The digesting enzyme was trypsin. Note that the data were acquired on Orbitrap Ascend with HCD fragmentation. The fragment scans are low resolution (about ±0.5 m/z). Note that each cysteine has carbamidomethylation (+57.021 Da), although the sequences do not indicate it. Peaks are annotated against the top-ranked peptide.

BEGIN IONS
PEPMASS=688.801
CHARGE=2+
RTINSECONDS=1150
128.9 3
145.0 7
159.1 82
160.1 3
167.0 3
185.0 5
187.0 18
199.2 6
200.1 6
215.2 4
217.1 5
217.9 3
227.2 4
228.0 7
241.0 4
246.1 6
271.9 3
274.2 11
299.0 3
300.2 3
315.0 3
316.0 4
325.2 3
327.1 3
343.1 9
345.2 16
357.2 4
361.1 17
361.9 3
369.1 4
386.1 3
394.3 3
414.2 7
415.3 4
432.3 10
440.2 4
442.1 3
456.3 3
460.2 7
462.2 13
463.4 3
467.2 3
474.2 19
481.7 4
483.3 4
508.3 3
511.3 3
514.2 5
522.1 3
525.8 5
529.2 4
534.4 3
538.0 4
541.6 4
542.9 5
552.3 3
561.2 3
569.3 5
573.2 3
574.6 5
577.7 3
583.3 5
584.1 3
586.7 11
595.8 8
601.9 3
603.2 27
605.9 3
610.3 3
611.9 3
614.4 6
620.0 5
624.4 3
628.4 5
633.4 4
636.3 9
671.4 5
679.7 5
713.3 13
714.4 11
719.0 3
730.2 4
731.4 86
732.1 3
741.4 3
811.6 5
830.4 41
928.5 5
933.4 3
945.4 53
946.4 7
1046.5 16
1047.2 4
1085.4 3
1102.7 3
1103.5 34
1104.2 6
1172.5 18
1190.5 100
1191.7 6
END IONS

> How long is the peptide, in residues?
It contains 12 residues.

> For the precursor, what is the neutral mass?
1375.587 Da, which is the difference m/z − 1.00728 multiplied by 2.

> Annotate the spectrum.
{"y2 +CR[Label:13C(6)15N(4)]": 345.2, "y3 +E": 474.2, "y4 +E": 603.2, "y5 +Q": 731.4, "y6 +V": 830.4, "y7 +D": 945.4, "y8 +T": 1046.5, "y9 +G": 1103.5, "y10 +S": 1190.5, "y10²⁺": 595.8, "b2 +SV": 187.0, "b3 +S": 274.2, "b5 +GT": 432.3, "y3-H2O": 456.3, "y5-H2O": 713.3, "y10-H2O": 1172.5, "y10-H2O²⁺": 586.7, "y11-H2O²⁺": 636.3, "b5-H2O": 414.2, "b6-H2O": 529.2, "b7-H2O": 628.4, "a2": 159.1, "y7+i": 946.4, "y10+i": 1191.7}

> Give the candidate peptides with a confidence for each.
SVSGTDVQEECR[Label:13C(6)15N(4)]
Estimated probability: 0.99